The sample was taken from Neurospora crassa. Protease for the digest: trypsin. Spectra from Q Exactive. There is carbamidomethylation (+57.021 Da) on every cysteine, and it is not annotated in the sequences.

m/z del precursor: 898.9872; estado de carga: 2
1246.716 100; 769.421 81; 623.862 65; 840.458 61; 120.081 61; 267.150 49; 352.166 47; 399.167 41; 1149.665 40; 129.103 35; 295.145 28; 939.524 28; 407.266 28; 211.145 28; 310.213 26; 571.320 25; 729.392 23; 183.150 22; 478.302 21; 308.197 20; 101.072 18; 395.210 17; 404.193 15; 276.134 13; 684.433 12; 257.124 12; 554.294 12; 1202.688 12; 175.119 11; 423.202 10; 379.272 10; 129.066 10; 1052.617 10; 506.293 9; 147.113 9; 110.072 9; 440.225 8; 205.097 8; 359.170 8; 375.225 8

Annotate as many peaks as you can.
m/z 175.119: y1
m/z 571.320: y5
m/z 769.421: y7
m/z 840.458: y8
m/z 939.524: y9
m/z 1052.617: y10
m/z 1149.665: y11
m/z 1246.716: y12
m/z 623.862: y12(2+)
m/z 295.145: b2
m/z 352.166: b3
m/z 423.202: b4
m/z 554.294: y5-NH3
m/z 267.150: a2
m/z 395.210: a4
m/z 129.066: internal-GA
m/z 183.150: internal-PL-CO
m/z 205.097: internal-FG
m/z 211.145: internal-PL
m/z 257.124: internal-GAQ
m/z 276.134: internal-FGA
m/z 308.197: internal-PPL
m/z 310.213: internal-PLV
m/z 404.193: internal-FGAQ
m/z 407.266: internal-PPLV
m/z 478.302: internal-PPLVA
m/z 101.072: imm. Q
m/z 120.081: imm. F

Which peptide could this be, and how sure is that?
FFGAQPPLVAPTPPTTR (prob. 99%)